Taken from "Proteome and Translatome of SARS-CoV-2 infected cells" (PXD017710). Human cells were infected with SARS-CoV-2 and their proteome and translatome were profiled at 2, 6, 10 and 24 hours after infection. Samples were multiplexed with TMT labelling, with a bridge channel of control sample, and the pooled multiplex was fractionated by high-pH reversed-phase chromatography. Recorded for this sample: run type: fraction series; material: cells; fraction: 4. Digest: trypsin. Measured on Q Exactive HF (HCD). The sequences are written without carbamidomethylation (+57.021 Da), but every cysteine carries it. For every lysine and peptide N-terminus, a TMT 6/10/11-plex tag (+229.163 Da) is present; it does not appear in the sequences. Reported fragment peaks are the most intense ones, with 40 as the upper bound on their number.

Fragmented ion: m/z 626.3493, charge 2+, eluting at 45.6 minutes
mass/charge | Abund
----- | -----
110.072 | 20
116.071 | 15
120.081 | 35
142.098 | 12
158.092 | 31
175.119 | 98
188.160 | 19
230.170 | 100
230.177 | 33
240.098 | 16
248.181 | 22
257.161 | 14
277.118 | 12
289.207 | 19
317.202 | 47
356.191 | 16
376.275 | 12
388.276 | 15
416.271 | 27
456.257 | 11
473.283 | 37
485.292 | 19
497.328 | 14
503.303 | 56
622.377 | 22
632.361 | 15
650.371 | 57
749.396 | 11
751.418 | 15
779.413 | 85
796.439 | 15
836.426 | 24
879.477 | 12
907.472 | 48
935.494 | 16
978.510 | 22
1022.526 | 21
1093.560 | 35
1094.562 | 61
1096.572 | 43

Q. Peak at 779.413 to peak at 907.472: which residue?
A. Observed 128.059, residue mass 128.059, matched to glutamine (Q).

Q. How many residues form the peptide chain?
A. Residues: 9.

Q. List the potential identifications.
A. SVSFEQAVR (high)

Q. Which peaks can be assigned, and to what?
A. 230.170 -> tag ion; 175.119 -> y1; 779.413 -> b5; 650.371 -> b4; 503.303 -> b3; 907.472 -> b6; 317.202 -> b1; 473.283 -> y4; 120.081 -> imm F; 158.092 -> y1-17; 416.271 -> b2; 836.426 -> y7; 622.377 -> a4; 978.510 -> b7; 485.292 -> b3-18; 289.207 -> a1; 935.494 -> y8; 388.276 -> a2; 632.361 -> b4-18; 751.418 -> a5; 257.161 -> y2-17; 277.118 -> int(FE); 879.477 -> a6; 749.396 -> y6; 456.257 -> y4-17

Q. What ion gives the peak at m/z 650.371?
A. At m/z 650.371: b4, corresponding to the first 4 residues (SVSF), charge 1+.

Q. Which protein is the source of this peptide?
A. KRR1 small subunit processome component homolog (KRR1, Q13601), residues 126 to 134.

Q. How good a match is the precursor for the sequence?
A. Computed m/z 626.3484, giving +1.5 ppm error.